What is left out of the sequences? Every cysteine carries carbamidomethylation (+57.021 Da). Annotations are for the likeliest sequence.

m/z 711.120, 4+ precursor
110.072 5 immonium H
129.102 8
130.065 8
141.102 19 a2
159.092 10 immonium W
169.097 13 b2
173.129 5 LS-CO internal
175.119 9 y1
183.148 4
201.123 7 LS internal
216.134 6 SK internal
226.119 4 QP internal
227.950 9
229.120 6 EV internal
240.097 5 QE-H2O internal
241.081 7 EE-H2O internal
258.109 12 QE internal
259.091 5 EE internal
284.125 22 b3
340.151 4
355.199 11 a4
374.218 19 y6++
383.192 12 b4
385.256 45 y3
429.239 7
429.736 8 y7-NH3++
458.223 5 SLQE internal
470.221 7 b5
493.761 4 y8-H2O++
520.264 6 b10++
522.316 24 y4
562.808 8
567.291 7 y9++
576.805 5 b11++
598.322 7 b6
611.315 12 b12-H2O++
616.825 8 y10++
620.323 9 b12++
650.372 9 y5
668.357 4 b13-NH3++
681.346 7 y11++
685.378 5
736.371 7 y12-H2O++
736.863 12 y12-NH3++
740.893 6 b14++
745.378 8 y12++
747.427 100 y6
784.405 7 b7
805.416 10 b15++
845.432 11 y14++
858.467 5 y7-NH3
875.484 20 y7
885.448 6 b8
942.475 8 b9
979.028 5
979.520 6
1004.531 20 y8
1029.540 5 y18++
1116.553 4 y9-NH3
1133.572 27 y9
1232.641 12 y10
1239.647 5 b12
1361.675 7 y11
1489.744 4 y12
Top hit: PADVSKWTGPLSLQEVEEQPQHPLR (high)
Mods: none
Calculated monoisotopic mass: 2840.4457 Da
Intensity explained: 91%
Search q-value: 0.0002

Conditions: Organisms in this study: Mus musculus and Heterocephalus glaber. The sample: extract: in-gel tryptic digest. Protease: trypsin. Setup: Orbitrap Exploris 480, HCD.